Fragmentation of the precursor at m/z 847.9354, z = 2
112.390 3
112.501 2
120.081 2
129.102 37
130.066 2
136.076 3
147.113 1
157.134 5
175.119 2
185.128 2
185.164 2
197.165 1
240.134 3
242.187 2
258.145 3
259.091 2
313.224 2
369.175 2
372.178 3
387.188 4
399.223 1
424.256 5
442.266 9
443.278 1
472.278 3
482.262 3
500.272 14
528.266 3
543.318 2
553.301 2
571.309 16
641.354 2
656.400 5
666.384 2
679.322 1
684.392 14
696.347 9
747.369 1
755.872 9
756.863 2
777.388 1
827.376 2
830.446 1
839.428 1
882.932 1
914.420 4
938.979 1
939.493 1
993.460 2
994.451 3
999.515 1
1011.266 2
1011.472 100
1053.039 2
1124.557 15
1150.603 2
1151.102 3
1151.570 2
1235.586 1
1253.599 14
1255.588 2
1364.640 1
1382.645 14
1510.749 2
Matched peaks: y8+ = 1011.472, b5+ = 571.309, y9+ = 1124.557, y11+ = 1382.645, internal IKEE = 500.272, b6+ = 684.392, y10+ = 1253.599, y12++ = 755.872, b4+ = 442.266, y5+ = 696.347, a6+ = 656.400, a2+ = 157.134, b4-H2O+ = 424.256, y7+ = 914.420, internal KEE = 387.188, internal KE-H2O = 240.134, internal EEI = 372.178, internal KE = 258.145, y8-NH3+ = 994.451, immonium Y = 136.076, b3+ = 313.224, y12+ = 1510.749, y1+ = 175.119, b5-H2O+ = 553.301, b6-H2O+ = 666.384, y8-H2O+ = 993.460, internal KEE-H2O = 369.175, b2+ = 185.128, internal IK = 242.187, a5+ = 543.318, immonium F = 120.081, internal EE = 259.091, y5-NH3+ = 679.322, b9+ = 999.515, y11-H2O+ = 1364.640, y10-H2O+ = 1235.586
Sequence: AIKEEIPSMPNYFR
Conf.: 99%
Modifications: none | Mass error: +3.8 ppm | Matched intensity: 76% | Bond coverage: 8 of 13 | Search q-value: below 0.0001 | Taxon: Cellulophaga lytica | Observed mass: 1693.856 Da

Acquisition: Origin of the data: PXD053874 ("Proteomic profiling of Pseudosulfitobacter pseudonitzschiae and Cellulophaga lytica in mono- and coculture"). Organisms in this study: Cellulophaga lytica and Pseudosulfitobacter pseudonitzschiae. Recorded for this sample: material: cells from agar colonies; medium: RMAR agar (1.2% agar). Proteins were digested with trypsin. The fragmentation method was HCD, and the measurements were made on Orbitrap Exploris 480.